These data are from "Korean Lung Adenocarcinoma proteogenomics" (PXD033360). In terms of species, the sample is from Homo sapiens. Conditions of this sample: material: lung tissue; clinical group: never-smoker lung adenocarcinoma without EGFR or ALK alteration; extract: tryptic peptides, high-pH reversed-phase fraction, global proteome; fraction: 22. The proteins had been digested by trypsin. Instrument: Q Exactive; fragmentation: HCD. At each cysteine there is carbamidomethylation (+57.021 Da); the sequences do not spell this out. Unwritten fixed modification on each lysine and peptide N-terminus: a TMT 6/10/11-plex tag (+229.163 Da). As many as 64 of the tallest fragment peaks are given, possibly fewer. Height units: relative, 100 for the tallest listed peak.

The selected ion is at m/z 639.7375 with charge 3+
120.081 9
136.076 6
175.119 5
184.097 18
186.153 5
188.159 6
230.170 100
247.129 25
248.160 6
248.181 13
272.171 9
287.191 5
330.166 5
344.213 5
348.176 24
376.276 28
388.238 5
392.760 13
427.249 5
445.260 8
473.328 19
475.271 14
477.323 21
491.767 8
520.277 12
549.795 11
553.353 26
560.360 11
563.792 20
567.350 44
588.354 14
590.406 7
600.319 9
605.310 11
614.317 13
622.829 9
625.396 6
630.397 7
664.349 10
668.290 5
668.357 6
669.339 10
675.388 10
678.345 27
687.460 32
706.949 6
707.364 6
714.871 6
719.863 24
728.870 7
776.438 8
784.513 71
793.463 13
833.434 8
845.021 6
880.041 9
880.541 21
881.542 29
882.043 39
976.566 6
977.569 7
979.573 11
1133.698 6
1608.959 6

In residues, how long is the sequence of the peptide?
The peptide is 12 residues long.

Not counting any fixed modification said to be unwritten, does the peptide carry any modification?
None to report.

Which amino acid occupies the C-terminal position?
K, lysine.

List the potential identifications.
GTSISTKPPLTK
Confidence: secure

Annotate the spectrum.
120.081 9 ?
136.076 6 ?
175.119 5 ?
184.097 18 ?
186.153 5 ?
188.159 6 ?
230.170 100 cleaved tag
247.129 25 ?
248.160 6 ?
248.181 13 ?
272.171 9 ?
287.191 5 b1
330.166 5 ?
344.213 5 ?
348.176 24 ?
376.276 28 y1
388.238 5 b2
392.760 13 y5^2
427.249 5 ?
445.260 8 ?
473.328 19 ?
475.271 14 b3
477.323 21 y2
491.767 8 ?
520.277 12 ?
549.795 11 ?
553.353 26 ?
560.360 11 a4
563.792 20 ?
567.350 44 b7^2
588.354 14 b4
590.406 7 y3
600.319 9 ?
605.310 11 ?
614.317 13 ?
622.829 9 ?
625.396 6 ?
630.397 7 ?
664.349 10 ?
668.290 5 ?
668.357 6 ?
669.339 10 ?
675.388 10 b5
678.345 27 ?
687.460 32 y4
706.949 6 ?
707.364 6 ?
714.871 6 ?
719.863 24 ?
728.870 7 ?
776.438 8 b6
784.513 71 y5
793.463 13 ?
833.434 8 ?
845.021 6 ?
880.041 9 ?
880.541 21 ?
881.542 29 ?
882.043 39 ?
976.566 6 ?
977.569 7 ?
979.573 11 ?
1133.698 6 b7
1608.959 6 ?